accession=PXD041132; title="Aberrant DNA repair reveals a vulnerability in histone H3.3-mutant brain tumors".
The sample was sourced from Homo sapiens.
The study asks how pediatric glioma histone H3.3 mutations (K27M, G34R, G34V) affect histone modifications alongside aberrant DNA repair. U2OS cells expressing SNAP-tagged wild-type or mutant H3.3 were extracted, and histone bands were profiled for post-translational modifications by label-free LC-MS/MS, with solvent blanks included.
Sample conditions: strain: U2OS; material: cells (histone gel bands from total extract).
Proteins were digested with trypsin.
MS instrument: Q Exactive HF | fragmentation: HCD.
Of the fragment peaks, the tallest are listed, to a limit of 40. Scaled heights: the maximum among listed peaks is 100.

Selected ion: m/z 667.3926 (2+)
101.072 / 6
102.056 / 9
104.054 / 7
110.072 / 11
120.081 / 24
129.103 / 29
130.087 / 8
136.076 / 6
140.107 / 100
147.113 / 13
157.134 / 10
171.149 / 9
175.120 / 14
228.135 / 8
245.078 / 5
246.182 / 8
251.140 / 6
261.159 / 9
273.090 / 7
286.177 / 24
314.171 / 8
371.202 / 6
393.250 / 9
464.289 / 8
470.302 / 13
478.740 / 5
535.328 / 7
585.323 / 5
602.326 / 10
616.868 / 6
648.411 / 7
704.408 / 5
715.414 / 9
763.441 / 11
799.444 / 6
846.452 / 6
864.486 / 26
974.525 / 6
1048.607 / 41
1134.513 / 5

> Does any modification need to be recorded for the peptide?
Yes. To be listed: propionylation on K2 and propionylation on K3.

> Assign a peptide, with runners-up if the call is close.
TK[+56.0262]K[+56.0262]TDIAAFVK
P(correct): 0.90

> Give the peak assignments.
y9 1048.61 | y1-H2O 129.10 | y8 864.49 | b2 286.18 | immonium F 120.08 | b3 470.30 | y1 147.11 | y7 763.44 | y3 393.25 | y1-NH3 130.09 | y2 246.18 | y4 464.29 | y6 648.41 | y5 535.33 | y10²⁺ 616.87 | int. K[+56.0262]K[+56.0262]TD 585.32

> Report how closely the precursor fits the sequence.
The calculated m/z comes out at 667.3899, for an error of +4.0 ppm.

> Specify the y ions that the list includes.
y1, y2, y3, y4, y5, y6, y7, y8, y9 and y10.

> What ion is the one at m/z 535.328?
The m/z 535.328 peak is y5, meaning the last 5 residues (AAFVK), charge 1+.

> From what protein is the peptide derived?
Dual specificity mitogen-activated protein kinase kinase 3 (MAP2K3, P46734), residues 330 to 340.